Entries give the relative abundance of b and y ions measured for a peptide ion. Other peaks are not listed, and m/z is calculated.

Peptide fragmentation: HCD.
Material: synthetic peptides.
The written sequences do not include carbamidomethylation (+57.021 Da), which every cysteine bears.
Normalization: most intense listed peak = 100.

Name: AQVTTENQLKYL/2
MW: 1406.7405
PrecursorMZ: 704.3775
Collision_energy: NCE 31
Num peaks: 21
132.102 2 y1
200.103 100 b2
295.165 19 y2
299.171 16 b3
400.219 5 b4
423.260 19 y3
501.267 1 b5
536.344 5 y4
555.295 1 y9²⁺
630.309 2 b6
664.403 2 y5
744.352 2 b7
778.446 5 y6
872.411 4 b8
907.488 4 y7
985.495 4 b9
1008.536 9 y8
1109.584 21 y9
1113.590 1 b10
1208.652 16 y10
1276.653 1 b11

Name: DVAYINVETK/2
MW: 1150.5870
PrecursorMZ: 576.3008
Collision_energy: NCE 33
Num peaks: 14
147.113 5 y1
215.103 100 b2
248.160 21 y2
286.140 44 b3
352.203 1 y6²⁺
377.203 20 y3
433.735 2 y7²⁺
449.203 5 b4
476.271 19 y4
590.314 48 y5
703.398 62 y6
775.398 1 b7
866.462 43 y7
937.499 68 y8

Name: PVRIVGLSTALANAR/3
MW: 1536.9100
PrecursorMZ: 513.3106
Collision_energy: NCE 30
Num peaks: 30
175.119 8 y1
197.128 2 b2
233.660 1 b4²⁺
246.156 3 y2
272.664 8 y5²⁺
283.195 4 b5²⁺
308.182 2 y6²⁺
311.705 7 b6²⁺
353.230 5 b3
358.706 2 y7²⁺
360.199 25 y3
368.247 11 b7²⁺
411.763 8 b8²⁺
431.236 100 y4
462.287 5 b9²⁺
497.806 3 b10²⁺
544.320 98 y5
554.348 1 b11²⁺
565.382 9 b5
615.357 64 y6
622.404 40 b6
671.402 3 y13²⁺
716.405 26 y7
720.936 3 y14²⁺
735.488 42 b7
803.437 16 y8
822.520 16 b8
923.567 8 b9
973.543 2 y10
994.604 16 b10

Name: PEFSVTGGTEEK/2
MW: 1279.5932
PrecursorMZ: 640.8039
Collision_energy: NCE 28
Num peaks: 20
147.113 9 y1
227.103 100 b2
276.155 10 y2
374.171 31 b3
405.198 3 y3
461.203 14 b4
506.246 3 y4
527.756 3 y10²⁺
560.271 7 b5
563.267 5 y5
620.289 28 y6
661.319 4 b6
718.341 2 b7
721.336 60 y7
820.405 21 y8
907.437 39 y9
1005.452 3 b10
1054.505 72 y10
1134.495 2 b11
1183.548 18 y11

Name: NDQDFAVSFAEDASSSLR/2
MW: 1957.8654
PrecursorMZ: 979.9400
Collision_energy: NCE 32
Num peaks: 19
175.119 18 y1
230.077 11 b2
288.203 5 y2
358.136 7 b3
375.235 7 y3
462.267 5 y4
473.163 8 b4
549.299 8 y5
620.231 7 b5
620.336 42 y6
735.363 18 y7
864.406 14 y8
865.405 7 y16²⁺
935.443 35 y9
1082.511 29 y10
1169.543 100 y11
1268.612 50 y12
1339.649 39 y13
1486.717 13 y14

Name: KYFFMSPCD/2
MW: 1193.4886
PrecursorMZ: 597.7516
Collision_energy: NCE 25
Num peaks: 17
134.045 13 y1
292.166 5 b2
294.075 21 y2
391.128 100 y3
402.691 1 b6²⁺
439.234 15 b3
451.217 2 b7²⁺
478.160 59 y4
531.233 5 b8²⁺
586.302 13 b4
609.201 6 y5
717.343 47 b5
756.269 9 y6
804.375 59 b6
901.428 8 b7
903.338 2 y7
1061.458 10 b8

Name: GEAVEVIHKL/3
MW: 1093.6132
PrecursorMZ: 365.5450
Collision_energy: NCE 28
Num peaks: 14
132.102 56 y1
187.071 93 b2
255.674 7 y4²⁺
258.108 11 b3
260.197 49 y2
305.208 9 y5²⁺
369.729 28 y6²⁺
397.256 87 y3
419.263 41 y7²⁺
454.782 32 y8²⁺
510.340 34 y4
609.408 50 y5
738.451 100 y6
837.519 6 y7

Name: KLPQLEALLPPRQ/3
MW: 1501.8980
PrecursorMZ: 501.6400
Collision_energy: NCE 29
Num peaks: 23
147.076 2 y1
242.186 2 b2
249.145 24 y4²⁺
290.694 1 b5²⁺
303.178 1 y2
305.687 3 y5²⁺
355.216 4 b6²⁺
390.734 8 b7²⁺
400.230 8 y3
447.276 4 b8²⁺
467.298 2 b4
497.283 100 y4
503.818 1 b9²⁺
580.382 2 b5
610.367 15 y5
631.367 1 y11²⁺
709.424 5 b6
723.451 3 y6
780.461 20 b7
794.488 3 y7
893.545 31 b8
923.531 1 y8
1006.630 3 b9

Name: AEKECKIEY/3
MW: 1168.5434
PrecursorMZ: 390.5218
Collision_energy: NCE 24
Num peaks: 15
182.081 42 y1
201.087 14 b2
309.631 2 b5²⁺
311.124 2 y2
373.679 3 b6²⁺
430.221 7 b7²⁺
458.225 2 b4
485.239 68 y7²⁺
494.742 29 b8²⁺
549.760 100 y8²⁺
552.303 3 y4
618.255 2 b5
712.333 6 y5
746.350 4 b6
841.376 7 y6

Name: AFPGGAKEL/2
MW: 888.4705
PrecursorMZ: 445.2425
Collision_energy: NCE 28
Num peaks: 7
132.102 16 y1
219.113 9 b2
261.145 7 y2
336.190 100 y7²⁺
517.298 4 y5
574.320 13 y6
671.372 27 y7

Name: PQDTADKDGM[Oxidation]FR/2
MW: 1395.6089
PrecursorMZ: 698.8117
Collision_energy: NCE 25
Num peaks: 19
175.119 21 y1
226.119 96 b2
341.146 80 b3
442.193 23 b4
513.230 13 b5
526.244 93 y4
528.743 14 y9²⁺
586.256 60 y10²⁺
628.257 79 b6
641.271 54 y5
650.285 83 y11²⁺
756.352 13 b7
769.366 90 y6
871.379 58 b8
884.393 44 y7
955.430 32 y8
1056.478 53 y9
1171.505 100 y10
1222.505 9 b11

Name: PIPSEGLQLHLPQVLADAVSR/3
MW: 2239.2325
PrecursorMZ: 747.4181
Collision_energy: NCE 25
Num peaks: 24
175.119 1 y1
211.144 33 b2
432.257 2 y4
524.271 1 b5
528.296 8 y10²⁺
536.793 2 b10²⁺
547.283 1 y5
584.838 1 y11²⁺
593.335 3 b11²⁺
618.321 3 y6
653.367 1 y12²⁺
731.405 2 y7
773.939 1 y14²⁺
830.473 2 y8
830.481 2 y15²⁺
858.991 4 y16²⁺
923.513 3 y17²⁺
967.029 3 y18²⁺
1015.555 100 y19²⁺
1055.584 8 y10
1072.097 1 y20²⁺
1072.579 1 b10
1168.668 1 y11
1185.663 1 b11